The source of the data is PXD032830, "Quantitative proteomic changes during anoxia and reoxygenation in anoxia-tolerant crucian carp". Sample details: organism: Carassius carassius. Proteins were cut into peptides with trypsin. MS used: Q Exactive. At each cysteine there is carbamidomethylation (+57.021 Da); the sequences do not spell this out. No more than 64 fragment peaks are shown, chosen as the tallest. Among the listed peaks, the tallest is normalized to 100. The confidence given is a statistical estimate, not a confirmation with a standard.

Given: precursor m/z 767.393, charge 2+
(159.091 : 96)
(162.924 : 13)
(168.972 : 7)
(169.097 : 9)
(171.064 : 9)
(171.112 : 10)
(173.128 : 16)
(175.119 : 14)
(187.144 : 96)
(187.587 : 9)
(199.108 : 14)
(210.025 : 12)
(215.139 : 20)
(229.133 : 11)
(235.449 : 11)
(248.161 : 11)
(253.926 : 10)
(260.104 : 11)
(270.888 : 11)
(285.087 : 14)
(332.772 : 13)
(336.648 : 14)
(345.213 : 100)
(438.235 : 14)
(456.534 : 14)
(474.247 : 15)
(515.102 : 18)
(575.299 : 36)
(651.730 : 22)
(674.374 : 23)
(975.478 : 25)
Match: TLWDGSSLVTEPTK 90%
Matched intensity: 58%; Bonds covered: 5 of 13; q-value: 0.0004; Residues whose order the peaks leave open: T1-L2, W3-L8, T10-E11, T13-K14
Fragment ions: 159.091: W immonium | 171.112: int PT-CO | 187.144: a2+ | 199.108: int PT | 215.139: b2+ | 248.161: y2+ | 345.213: y3+ | 575.299: y5+ | 674.374: y6+